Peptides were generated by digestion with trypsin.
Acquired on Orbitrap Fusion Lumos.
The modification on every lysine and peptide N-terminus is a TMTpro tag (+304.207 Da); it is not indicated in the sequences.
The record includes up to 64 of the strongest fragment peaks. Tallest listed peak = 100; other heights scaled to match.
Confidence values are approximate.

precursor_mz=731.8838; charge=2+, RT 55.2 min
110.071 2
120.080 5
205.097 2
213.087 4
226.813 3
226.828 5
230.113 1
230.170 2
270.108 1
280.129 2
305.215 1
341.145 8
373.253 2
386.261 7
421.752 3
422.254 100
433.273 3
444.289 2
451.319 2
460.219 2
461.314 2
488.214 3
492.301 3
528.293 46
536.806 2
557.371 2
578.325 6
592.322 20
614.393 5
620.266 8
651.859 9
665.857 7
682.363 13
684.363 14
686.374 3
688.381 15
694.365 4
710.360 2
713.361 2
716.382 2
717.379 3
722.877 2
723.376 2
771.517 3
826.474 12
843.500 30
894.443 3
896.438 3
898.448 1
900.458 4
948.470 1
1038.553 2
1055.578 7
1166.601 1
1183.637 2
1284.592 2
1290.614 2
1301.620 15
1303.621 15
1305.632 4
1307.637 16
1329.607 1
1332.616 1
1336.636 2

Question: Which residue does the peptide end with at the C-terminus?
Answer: G (glycine).

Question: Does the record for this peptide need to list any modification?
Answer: No, none.

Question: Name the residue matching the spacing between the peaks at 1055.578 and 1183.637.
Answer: Measured gap 128.059 versus residue mass 128.059: a match to glutamine (Q).

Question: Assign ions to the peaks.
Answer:
imm F: 120.08
int(FG): 205.10
int(PD): 213.09
int(GPD): 270.11
y3: 280.13
cleaved tag: 305.22
int(PDQ): 341.15
b5++: 422.25
b1: 461.31
int(PDQF): 488.21
b7++: 528.29
b2-NH3: 557.37
b8++: 592.32
b3-NH3: 614.39
y6: 620.27
b9++: 665.86
b10++: 694.37
precursor-H2O++: 722.88
precursor-NH3++: 723.38
b5-NH3: 826.47
b5: 843.50
b7-NH3: 1038.55
b7: 1055.58
b8-NH3: 1166.60
b8: 1183.64

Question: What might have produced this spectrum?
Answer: RLGPDPDQFGG
ID confidence: 0.99